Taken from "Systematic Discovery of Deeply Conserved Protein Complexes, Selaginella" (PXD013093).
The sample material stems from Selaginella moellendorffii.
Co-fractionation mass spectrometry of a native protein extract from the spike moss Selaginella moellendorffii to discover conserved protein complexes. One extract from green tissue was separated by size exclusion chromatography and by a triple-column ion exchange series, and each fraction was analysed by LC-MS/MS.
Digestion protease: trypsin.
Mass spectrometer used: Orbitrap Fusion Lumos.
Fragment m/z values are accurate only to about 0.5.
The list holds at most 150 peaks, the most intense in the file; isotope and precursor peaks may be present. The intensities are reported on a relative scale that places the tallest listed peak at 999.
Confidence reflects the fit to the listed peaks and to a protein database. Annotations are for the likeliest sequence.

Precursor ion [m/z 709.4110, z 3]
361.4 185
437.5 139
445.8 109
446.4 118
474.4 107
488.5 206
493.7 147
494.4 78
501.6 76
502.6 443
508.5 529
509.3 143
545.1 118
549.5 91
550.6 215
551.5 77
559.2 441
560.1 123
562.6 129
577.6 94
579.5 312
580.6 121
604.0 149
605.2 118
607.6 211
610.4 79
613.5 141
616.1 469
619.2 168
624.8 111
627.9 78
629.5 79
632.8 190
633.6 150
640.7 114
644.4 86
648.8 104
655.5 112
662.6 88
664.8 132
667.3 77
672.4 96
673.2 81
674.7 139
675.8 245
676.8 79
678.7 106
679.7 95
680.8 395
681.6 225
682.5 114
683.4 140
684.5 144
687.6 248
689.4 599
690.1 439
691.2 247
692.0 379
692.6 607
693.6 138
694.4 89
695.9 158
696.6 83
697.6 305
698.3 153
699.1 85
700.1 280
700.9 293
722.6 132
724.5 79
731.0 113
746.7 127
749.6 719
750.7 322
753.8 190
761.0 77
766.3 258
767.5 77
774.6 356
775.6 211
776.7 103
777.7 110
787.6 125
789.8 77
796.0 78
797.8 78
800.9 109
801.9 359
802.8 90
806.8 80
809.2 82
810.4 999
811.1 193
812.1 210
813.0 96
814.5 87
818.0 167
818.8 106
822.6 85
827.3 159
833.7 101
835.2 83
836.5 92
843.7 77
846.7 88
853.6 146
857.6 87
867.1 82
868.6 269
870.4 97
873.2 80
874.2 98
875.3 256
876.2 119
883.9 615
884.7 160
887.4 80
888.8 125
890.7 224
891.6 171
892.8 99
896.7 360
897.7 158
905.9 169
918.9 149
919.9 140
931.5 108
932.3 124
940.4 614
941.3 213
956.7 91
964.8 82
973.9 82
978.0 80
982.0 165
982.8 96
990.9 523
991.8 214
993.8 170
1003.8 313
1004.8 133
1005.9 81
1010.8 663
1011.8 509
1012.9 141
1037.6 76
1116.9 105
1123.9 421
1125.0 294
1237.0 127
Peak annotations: 361.4 y3+ +LTK, 508.5 y4+ +F, 579.5 y5+ +A, 692.6 y6+ +L, 749.6 y7+ +G, 896.7 y8+ +F, 1010.8 y9+ +N, 1123.9 y10+ +I, 562.6 y10++, 619.2 y11++ +L, 888.8 y16++, 890.7 b9+, 1003.8 b10+ +L, 502.6 b10++, 559.2 b11++ +I, 616.1 b12++ +N, 689.4 b13++ +F, 774.6 b15++ +GL, 810.4 b16++ +A, 883.9 b17++ +F, 940.4 b18++ +L, 990.9 b19++ +T, 509.3 y4+ isotope, 580.6 y5+ isotope, 693.6 y6+ isotope, 750.7 y7+ isotope, 897.7 y8+ isotope, 1004.8 b10+ isotope, 1011.8 y9+ isotope, 1125.0 y10+ isotope
Assignment: GHGVLLNQALINFGLAFLTK
P(correct): 99%
PTMs: none
Molecular formula: C100H160N26O25
Theoretical neutral mass: 2125.2048 Da
Backbone bonds with an ion: 12 of 19
Observed mass: 2125.211 Da
Stretches of unproven order: G1-V4, L5-A9